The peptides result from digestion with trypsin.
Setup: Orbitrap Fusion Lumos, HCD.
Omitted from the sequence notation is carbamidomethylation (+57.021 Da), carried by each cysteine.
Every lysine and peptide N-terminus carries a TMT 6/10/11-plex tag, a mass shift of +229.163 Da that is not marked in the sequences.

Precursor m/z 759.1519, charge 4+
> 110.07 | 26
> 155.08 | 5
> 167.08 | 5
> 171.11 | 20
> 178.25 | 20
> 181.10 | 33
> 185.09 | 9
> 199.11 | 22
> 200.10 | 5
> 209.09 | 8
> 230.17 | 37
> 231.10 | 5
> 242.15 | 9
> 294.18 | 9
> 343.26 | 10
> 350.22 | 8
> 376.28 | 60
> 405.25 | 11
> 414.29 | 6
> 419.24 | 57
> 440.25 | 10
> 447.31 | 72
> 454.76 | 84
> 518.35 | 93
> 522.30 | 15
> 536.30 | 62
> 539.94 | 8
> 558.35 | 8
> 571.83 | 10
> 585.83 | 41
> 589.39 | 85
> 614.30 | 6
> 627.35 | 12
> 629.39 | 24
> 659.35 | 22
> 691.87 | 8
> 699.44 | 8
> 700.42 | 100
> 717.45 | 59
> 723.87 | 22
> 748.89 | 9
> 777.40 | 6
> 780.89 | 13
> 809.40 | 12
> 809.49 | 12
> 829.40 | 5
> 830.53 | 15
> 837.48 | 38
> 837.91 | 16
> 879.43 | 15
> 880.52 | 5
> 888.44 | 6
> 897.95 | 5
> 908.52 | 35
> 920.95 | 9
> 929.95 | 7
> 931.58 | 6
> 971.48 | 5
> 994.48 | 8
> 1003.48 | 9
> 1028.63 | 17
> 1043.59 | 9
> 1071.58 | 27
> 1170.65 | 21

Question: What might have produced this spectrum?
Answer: {"IAGSAAHAYVM(ox)ENGGTTEPTIQAAAK": 0.99}

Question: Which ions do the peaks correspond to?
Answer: 110.07 = immonium H, 171.11 = PT-CO internal, 181.10 = PT-H2O internal, 199.11 = PT internal, 200.10 = QA internal, 230.17 = intact tag, 231.10 = TE internal, 242.15 = IQ internal, 343.26 = b1, 376.28 = y1, 414.29 = b2, 419.24 = b7²⁺, 440.25 = PTIQ internal, 447.31 = y2, 454.76 = b8²⁺, 518.35 = y3, 536.30 = b9²⁺, 558.35 = b4, 585.83 = b10²⁺, 589.39 = y4, 629.39 = b5, 659.35 = b11²⁺, 700.42 = b6, 717.45 = y5, 723.87 = b12²⁺, 780.89 = b13²⁺, 809.40 = b14²⁺, 809.49 = a7, 829.40 = b15-NH3²⁺, 830.53 = y6, 837.48 = b7, 837.91 = b15²⁺, 879.43 = b16-H2O²⁺, 880.52 = a8, 888.44 = b16²⁺, 908.52 = b8, 929.95 = b17-H2O²⁺, 931.58 = y7, 994.48 = b18-H2O²⁺, 1003.48 = b18²⁺, 1028.63 = y8, 1043.59 = a9, 1071.58 = b9, 1170.65 = b10

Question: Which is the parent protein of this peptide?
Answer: Urocanate reductase (Dhaf_4309, B8FUP4), residues 475 to 500.

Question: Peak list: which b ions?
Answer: b1, b2, b4, b5, b6, b7, b8, b9, b10, b11, b12, b13, b14, b15, b16 and b18.

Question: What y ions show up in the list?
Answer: y1, y2, y3, y4, y5, y6, y7 and y8.